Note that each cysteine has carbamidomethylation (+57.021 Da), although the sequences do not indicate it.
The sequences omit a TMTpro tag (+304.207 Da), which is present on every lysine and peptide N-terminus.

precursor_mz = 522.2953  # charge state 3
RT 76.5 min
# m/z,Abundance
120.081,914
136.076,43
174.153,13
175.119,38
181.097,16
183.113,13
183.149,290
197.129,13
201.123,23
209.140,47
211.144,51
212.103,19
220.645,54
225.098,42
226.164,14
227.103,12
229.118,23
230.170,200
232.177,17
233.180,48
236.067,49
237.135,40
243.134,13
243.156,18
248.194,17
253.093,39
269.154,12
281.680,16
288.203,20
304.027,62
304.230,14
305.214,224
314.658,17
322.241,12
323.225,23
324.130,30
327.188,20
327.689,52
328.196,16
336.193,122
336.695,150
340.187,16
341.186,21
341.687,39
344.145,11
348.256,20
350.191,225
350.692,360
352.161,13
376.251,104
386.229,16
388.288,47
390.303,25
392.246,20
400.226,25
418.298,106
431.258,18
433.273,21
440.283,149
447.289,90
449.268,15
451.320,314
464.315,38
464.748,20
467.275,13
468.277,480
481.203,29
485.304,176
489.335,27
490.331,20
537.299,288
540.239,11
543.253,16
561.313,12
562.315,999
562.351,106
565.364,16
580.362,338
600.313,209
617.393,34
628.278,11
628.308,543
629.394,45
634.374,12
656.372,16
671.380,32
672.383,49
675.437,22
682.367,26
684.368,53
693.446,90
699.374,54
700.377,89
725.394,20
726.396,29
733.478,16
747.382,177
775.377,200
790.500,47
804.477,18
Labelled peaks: 120.08 -> imm(F), 136.08 -> imm(Y), 183.15 -> int PI-CO, 211.14 -> int PI, 226.16 -> y1++, 243.13 -> int IE, 281.68 -> y2-H2O++, 305.21 -> whole tag, 340.19 -> int PIE, 440.28 -> a1, 451.32 -> y1, 468.28 -> b1, 562.35 -> y2-H2O, 580.36 -> y2, 600.31 -> a2, 628.31 -> b2, 675.44 -> y3-H2O, 693.45 -> y3, 747.38 -> a3, 775.38 -> b3, 790.50 -> y4
Peptide call: YCFPIEK (secure)
Mods: only the fixed ones | Matched intensity: 48% | Cleavages seen: 6 of 6 | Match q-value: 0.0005 | Order taken from the database: none

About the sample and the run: Organism: Rattus norvegicus. Proteolysis: trypsin. The instrument in this experiment was Q Exactive HF; ions were fragmented by HCD.